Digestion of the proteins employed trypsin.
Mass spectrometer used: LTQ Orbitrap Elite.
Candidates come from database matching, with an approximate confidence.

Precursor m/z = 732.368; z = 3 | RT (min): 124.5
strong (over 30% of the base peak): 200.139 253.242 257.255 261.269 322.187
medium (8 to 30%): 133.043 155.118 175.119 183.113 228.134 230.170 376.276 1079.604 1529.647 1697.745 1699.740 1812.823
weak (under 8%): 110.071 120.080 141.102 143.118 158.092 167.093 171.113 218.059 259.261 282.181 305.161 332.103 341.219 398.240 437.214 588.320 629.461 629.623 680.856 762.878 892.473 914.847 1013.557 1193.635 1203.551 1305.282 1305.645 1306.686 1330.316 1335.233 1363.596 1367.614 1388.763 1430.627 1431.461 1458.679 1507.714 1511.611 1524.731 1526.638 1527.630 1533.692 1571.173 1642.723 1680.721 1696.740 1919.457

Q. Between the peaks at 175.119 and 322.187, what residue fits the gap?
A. A gap of 147.068 fits phenylalanine (F), residue mass 147.068.

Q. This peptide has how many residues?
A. It has 17 residues.

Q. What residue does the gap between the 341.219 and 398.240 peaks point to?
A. Measured gap 57.021 versus residue mass 57.021: a match to glycine (G).

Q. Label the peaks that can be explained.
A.
m/z 175.12: y1 +R
m/z 322.19: y2 +F
m/z 437.21: y3 +D
m/z 1079.60: y7
m/z 1524.73: y11
m/z 762.88: y11^2
m/z 228.13: b2 +NL
m/z 341.22: b3 +I
m/z 398.24: b4 +G
m/z 158.09: y1-NH3
m/z 305.16: y2-NH3
m/z 892.47: y5-NH3
m/z 588.32: y8-H2O^2
m/z 1507.71: y11-NH3
m/z 200.14: a2
m/z 332.10: int. C(cam)GN
m/z 120.08: Imm-F
m/z 133.04: Imm-C(cam)
m/z 230.17: intact tag

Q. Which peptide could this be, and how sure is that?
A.
- NLIGLC(cam)GNC(cam)NGIK(tmt)DDFR (prob. 99%)

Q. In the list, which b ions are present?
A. b2, b3 and b4.